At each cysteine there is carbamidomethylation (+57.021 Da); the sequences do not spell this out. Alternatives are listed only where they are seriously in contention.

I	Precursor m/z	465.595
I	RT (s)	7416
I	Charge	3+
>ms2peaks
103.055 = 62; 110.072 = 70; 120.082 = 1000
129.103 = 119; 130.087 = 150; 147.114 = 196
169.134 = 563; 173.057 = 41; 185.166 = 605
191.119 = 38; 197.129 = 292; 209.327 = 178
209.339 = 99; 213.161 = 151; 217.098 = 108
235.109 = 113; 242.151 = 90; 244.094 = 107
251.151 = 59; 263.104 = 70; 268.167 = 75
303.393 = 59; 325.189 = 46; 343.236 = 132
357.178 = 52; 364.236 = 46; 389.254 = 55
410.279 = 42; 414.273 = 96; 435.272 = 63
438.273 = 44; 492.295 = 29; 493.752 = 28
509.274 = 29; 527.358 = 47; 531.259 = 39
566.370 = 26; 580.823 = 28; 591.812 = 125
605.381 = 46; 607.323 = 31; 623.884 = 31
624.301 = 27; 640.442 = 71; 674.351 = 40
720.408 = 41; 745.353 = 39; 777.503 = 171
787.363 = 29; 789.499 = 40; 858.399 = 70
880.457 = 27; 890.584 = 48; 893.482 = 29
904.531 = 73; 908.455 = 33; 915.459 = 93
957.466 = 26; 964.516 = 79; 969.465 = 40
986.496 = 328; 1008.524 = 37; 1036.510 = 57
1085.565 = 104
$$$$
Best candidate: LVPVAGLVDSFQK + a sodium ion in place of a proton (+21.982 Da) (site open)
Chance of being right: 90%
Not ruled out: none close
From protein: ATP synthase subunit d, mitochondrial (ATPsynD, Q24251)
Taxon: Drosophila melanogaster
Measured neutral mass: 1393.763 Da
Peak assignments:
* 120.082 = immonium F
* 185.166 = a(2)+
* 169.134 = int(VP-CO)
* 986.496 = y(9)+
* 197.129 = int(VP)
* 147.114 = y(1)+
* 213.161 = b(2)+
* 130.087 = y(1)-NH3+
* 591.812 = y(11)++
* 129.103 = y(1)-H2O+
* 235.109 = int(SF)
* 217.098 = int(SF-H2O)
* 1085.565 = y(10)+
* 915.459 = y(8)+
* 242.151 = int(AGL)
* 268.167 = int(PVA)
* 325.189 = int(PVAG)
* 438.273 = int(PVAGL)
* 969.465 = y(9)-NH3+
* 745.353 = y(6)+
* 509.274 = y(4)+
* 493.752 = y(9)++

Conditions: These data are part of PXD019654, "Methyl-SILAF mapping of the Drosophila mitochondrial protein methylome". Source species: Drosophila melanogaster. Protease for the digest: trypsin. Fragmentation used: HCD.